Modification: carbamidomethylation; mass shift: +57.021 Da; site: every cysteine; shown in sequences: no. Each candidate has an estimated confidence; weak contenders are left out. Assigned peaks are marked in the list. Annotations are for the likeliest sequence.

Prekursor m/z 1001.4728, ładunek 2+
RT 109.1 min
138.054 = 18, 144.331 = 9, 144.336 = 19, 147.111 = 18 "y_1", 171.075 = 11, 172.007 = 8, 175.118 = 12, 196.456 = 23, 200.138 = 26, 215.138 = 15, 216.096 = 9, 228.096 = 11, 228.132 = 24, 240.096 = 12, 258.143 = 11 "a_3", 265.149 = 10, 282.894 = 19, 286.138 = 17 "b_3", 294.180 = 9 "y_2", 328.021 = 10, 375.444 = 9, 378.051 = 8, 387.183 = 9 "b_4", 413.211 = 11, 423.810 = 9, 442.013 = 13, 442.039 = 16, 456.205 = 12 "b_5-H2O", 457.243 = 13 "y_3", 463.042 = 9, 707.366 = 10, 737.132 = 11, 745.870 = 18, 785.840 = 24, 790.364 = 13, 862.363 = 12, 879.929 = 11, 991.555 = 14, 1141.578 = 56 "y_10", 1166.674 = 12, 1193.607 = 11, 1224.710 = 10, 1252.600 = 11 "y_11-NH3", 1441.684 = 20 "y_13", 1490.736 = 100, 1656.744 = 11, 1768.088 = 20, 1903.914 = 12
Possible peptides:
* GDLTSSGDQPSTNLATYFK (0.90)
Modified residues: none | Molecular formula: C86H132N22O33 | Explained intensity: 23% | Cleavages seen: 7 of 18 | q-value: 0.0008 | Protein match: Retinoblastoma-associated protein (rb1, A0A671W246) | Protein positions: 372-390 | Protein's organism: Sparus aurata | Measured neutral mass: 2000.931 Da | Residues whose order the peaks leave open: G1-L3, G7-Q9, P10-T16

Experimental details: The sample was prepared from Sparus aurata. Sample details: material: skin mucus; treatment: repeated net-handling. Cleaved with trypsin. Spectrometer: Q Exactive.